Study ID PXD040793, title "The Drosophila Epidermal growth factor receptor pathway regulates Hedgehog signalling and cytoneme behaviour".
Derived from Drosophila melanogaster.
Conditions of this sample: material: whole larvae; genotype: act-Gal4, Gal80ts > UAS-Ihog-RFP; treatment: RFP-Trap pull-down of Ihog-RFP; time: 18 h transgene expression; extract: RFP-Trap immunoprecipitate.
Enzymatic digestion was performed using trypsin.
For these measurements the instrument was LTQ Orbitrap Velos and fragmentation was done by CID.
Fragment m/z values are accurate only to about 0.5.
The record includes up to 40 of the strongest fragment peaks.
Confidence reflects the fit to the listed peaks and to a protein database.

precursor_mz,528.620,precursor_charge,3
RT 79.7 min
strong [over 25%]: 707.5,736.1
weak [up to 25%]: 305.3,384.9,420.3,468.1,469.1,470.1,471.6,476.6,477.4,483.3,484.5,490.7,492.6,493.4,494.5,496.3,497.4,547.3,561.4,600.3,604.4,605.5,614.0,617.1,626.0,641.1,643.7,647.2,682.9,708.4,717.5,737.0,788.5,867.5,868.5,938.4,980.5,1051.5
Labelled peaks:
mz,ion
420.3,y3
561.4,y10^2
600.3,b5
604.4,y5
605.5,y5 13C
626.0,y11^2
707.5,y12^2
717.5,y6
736.1,y13^2
788.5,y7
867.5,b8
868.5,b8 13C
980.5,b9
1051.5,b10
Plausible peptides:
1. LGYEHPVAIALD(+57.02)TK	0.60
2. LGYEHPVAIALDTK(+57.02)	0.05
Too few site-determining ions to place the modification firmly.
Precursor neutral mass: 1582.838 Da